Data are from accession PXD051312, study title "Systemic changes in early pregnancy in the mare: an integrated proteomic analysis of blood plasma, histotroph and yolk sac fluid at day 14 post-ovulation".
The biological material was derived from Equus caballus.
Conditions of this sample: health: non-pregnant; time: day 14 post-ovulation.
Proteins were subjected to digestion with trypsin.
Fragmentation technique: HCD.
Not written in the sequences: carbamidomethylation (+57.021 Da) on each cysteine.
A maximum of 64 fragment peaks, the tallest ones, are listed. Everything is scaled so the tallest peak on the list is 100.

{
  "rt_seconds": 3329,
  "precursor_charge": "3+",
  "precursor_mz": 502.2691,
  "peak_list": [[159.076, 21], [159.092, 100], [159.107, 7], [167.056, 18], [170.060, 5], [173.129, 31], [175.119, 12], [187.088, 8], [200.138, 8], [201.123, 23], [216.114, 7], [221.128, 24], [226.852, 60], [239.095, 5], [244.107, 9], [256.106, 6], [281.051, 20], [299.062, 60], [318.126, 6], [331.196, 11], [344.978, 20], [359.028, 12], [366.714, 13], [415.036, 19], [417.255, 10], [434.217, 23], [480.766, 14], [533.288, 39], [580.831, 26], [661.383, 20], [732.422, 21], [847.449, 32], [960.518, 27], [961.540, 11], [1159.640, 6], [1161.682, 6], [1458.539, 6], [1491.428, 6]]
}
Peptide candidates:
#1 TGWSLLDAKVVCR | 0.99
PTMs: only the fixed ones
Formula: C66H109N19O19S
Precursor error: -0.9 ppm
Explained intensity: 55%
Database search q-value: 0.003
Species: Equus caballus
Residues whose order the peaks leave open: T1-G2, S4-L5, V11-C12
Fragment annotation:
immonium W	159.092
y4+	533.288
y7+	847.449
SL-CO internal	173.129
y10++	580.831
SL internal	201.123
y3+	434.217
b2+	159.076
y6+	732.422
y5+	661.383
y8++	480.766
y6++	366.714
y1+	175.119
y5++	331.196
GW internal	244.107
AK internal	200.138
GW-CO internal	216.114
y2-NH3+	318.126